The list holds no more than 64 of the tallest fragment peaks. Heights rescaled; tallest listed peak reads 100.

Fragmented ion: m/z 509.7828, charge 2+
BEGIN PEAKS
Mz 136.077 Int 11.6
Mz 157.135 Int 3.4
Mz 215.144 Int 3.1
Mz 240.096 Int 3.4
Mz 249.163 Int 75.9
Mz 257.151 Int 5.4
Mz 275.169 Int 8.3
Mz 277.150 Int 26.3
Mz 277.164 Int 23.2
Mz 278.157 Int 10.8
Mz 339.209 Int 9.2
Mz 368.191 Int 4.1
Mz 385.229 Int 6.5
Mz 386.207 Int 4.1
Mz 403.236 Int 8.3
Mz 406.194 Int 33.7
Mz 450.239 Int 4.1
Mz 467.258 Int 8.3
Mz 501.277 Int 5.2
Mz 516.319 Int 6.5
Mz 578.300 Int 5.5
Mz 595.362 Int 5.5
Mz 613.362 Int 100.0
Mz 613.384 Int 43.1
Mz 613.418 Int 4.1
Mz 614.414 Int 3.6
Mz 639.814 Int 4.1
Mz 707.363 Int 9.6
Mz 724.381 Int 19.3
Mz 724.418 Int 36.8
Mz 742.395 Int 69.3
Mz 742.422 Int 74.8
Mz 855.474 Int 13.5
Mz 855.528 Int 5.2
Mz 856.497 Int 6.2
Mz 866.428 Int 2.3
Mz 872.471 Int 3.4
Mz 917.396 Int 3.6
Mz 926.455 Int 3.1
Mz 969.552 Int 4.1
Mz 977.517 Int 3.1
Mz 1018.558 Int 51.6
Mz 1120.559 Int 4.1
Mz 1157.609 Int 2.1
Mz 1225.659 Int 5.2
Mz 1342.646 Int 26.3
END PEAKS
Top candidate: YIEPLQQK (confident)
PTMs: none
Elemental formula: C47H75N11O14
Calculated mass: 1017.5495 Da
Error: +1.5 ppm
Explained intensity: 51%
Cleavages seen: 6 of 7
From protein: Random slug protein 5 (D915_008358, A0A4E0R406)
Residues: 280-287
Organism: Fasciola hepatica
Observed mass: 1017.551 Da
Peak assignments: immonium Y 136.08, a2 249.16, y2 275.17, b2 277.15, y3-NH3 386.21, y3 403.24, b3 406.19, int(PLQQ) 467.26, p-NH3++ 501.28, y4 516.32, y5 613.36, y6-H2O 724.38, y6 742.42, y7 855.47

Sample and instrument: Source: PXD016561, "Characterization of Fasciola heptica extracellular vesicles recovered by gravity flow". Sampled organism(s): Fasciola hepatica. Conditions of this sample: material: extracellular vesicles from excretory-secretory products; time: adult stage, 5 h culture; extract: gravity flow dialysis isolation. Enzymatic digestion was performed using trypsin.